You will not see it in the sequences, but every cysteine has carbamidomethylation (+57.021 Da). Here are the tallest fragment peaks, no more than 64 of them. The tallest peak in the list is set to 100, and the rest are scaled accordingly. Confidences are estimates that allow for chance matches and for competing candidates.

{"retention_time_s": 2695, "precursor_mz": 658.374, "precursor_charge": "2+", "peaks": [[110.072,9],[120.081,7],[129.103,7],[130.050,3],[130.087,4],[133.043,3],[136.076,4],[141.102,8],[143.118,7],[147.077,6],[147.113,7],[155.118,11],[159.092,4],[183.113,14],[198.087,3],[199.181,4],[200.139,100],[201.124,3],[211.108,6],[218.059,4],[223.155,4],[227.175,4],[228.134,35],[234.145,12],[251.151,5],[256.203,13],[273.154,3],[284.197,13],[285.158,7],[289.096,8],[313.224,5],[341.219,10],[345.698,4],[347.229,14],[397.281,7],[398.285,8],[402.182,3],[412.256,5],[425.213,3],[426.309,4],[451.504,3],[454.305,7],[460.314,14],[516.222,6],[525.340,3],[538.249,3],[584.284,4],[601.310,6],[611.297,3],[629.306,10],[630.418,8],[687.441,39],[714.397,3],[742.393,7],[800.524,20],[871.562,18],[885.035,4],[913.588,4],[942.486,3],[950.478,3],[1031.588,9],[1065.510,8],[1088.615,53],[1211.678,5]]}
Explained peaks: 147.11 = y1, 234.15 = y2, 347.23 = y3, 460.31 = y4, 630.42 = y6, 687.44 = y7, 800.52 = y8, 871.56 = y9, 1031.59 = y10, 1088.62 = y11, 228.13 = b2, 285.16 = b3, 516.22 = b5, 629.31 = b6, 129.10 = y1-H2O, 130.09 = y1-NH3, 211.11 = b2-NH3, 611.30 = b6-H2O, 200.14 = a2, 601.31 = a6, 183.11 = internal-LS-H2O, 199.18 = internal-II-CO, 201.12 = internal-LS, 218.06 = internal-GC, 227.18 = internal-II, 284.20 = internal-GII, 289.10 = internal-GCA, 341.22 = internal-IGGI, 397.28 = internal-GIIL, 402.18 = internal-IGCA, 133.04 = immonium C(cam)
Peptide call: NIGCAIGGIILSK
Estimated probability: 99%
Chemical formula: C57H102N16O17S | Monoisotopic mass: 1314.7330 Da | Intensity explained: 72% | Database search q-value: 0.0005 | Termini: one end was not made by the enzyme | Stretches of unproven order: N1-I2, G8-I9

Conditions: Sample organism: Saccharomyces cerevisiae. Yeast grown in YPD to OD600 1.0; bead-beater lysis; anti-FLAG or IgG bead pull-down of tagged bait; on-bead reduction, alkylation, trypsin digestion; C18 desalting; nanoLC (PepMap C18, 70 min gradient) on Q Exactive HF, DDA; Proteome Discoverer search with phosphosites. The peptides come from proteins digested with trypsin. Note that the data were acquired on Q Exactive HF with HCD fragmentation.